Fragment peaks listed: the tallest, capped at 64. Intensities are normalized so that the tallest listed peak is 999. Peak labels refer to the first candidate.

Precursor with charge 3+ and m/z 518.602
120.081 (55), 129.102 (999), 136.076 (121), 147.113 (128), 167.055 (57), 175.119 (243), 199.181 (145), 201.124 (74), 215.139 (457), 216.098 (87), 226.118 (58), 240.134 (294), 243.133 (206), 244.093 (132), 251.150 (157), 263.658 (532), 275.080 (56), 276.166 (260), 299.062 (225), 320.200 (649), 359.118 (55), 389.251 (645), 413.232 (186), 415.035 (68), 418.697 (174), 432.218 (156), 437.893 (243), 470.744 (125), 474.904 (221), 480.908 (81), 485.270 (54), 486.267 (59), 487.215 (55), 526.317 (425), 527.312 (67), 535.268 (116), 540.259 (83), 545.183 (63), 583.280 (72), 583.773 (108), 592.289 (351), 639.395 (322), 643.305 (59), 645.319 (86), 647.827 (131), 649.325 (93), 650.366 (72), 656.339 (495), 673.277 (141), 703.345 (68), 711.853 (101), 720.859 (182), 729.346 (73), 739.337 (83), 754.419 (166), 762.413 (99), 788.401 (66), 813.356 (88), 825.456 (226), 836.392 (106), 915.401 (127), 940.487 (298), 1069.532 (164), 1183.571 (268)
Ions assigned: y1 (175.119), y2 (276.166), y3 (389.251), y4 (526.317), y4++ (263.658), y5 (639.395), y5++ (320.200), y6 (754.419), y7 (825.456), y7++ (413.232), y8 (940.487), y8++ (470.744), y9 (1069.532), y9++ (535.268), y10 (1183.571), y10++ (592.289), y11++ (656.339), y11+++ (437.893), y12++ (720.859), y12+++ (480.908), b2 (243.133), b4 (485.270), b6 (729.346), b8 (915.401), b10++ (583.280), y10-NH3++ (583.773), y11-NH3++ (647.827), y12-H2O++ (711.853), a2 (215.139), NE-CO internal (216.098), NE internal (244.093), LH internal (251.150), NED internal (359.118), KNED internal (487.215)
Best match: IEKNEDADLHITR
Confidence: 99%
Calculated monoisotopic mass: 1552.7845 Da
Bond coverage: 12 of 12
Stretches of unproven order: none

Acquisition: Enzyme used for proteolysis: trypsin. Fragmentation used: HCD.